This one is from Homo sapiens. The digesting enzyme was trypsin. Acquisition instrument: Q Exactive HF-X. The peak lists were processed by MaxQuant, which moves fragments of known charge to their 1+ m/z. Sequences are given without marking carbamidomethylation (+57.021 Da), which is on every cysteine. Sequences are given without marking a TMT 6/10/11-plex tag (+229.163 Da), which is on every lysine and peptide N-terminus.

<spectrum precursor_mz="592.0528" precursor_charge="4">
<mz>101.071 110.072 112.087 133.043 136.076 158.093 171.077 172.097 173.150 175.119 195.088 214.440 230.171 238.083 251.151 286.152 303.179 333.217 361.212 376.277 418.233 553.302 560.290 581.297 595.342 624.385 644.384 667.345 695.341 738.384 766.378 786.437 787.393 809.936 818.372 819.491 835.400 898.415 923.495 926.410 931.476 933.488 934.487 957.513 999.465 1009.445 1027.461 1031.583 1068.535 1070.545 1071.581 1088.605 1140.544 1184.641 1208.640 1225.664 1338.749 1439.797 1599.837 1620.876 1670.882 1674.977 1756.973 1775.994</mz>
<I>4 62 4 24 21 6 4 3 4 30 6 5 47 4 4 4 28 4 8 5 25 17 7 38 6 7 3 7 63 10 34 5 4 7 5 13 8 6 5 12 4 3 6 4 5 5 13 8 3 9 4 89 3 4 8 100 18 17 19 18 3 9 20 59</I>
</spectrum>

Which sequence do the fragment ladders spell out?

The precursor, m/z 592.0528 with charge state 4+, has neutral mass 2364.182 Da.

Stepping through the y ions from the C-terminus, beginning from water plus a proton (19.018):
y1 175.119: +156.101 = R
y2 303.179: +128.060 = Q
y(n) 1031.583: +728.404 = residues not identified by this step
y(n) 1088.605: +57.022 = G
y(n) 1225.664: +137.059 = H
y(n) 1338.749: +113.085 = L/I
y(n) 1439.797: +101.048 = T
y(n) 1599.837: +160.040 = C(+57.02)
Step from the final y ion to the whole peptide (MH+): 765.35 = residues not identified by this step

b-ion ladder, read starting at the N-terminus, from a single proton (1.007):
b1 361.212: +360.205 = M with the terminal +229.16
b2 418.233: +57.021 = G
b3 581.297: +163.064 = Y
b4 695.341: +114.044 = N
b5 766.378: +71.037 = A
b6 926.410: +160.032 = C(+57.02)
b7 1027.461: +101.051 = T
b8 1140.544: +113.083 = L/I

Result: MGYNACTLHG[728.404 Da]QR, incomplete where a mass is shown. Each L may be isoleucine.

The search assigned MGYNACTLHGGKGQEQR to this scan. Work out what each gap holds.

728.404 = GK[+229.1629]GQE (calculated 728.402)
The whole peptide comes to 2364.183 Da, against 2364.182 measured.

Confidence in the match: 0.99
Fragment ions: y9 (1225.664) | y8 (1088.605) | b4 (695.341) | immonium H (110.072) | whole tag (230.171) | b3 (581.297) | b5 (766.378) | y1 (175.119) | y2 (303.179) | b2 (418.233) | immonium C(cam) (133.043) | immonium Y (136.076) | y12 (1599.837) | y10 (1338.749) | y11 (1439.797) | a3 (553.302) | b7 (1027.461) | b6 (926.410) | a5 (738.384) | y7 (1031.583) | y9-NH3 (1208.640) | b1 (361.212) | a4 (667.345) | int HG (195.088) | y1-NH3 (158.093) | a6 (898.415) | b7-H2O (1009.445) | a7 (999.465) | immonium R-NH3 (112.087) | int LH (251.151) | y2-NH3 (286.152) | y8-NH3 (1071.581) | a1 (333.217) | immonium Q (101.071) | b8 (1140.544)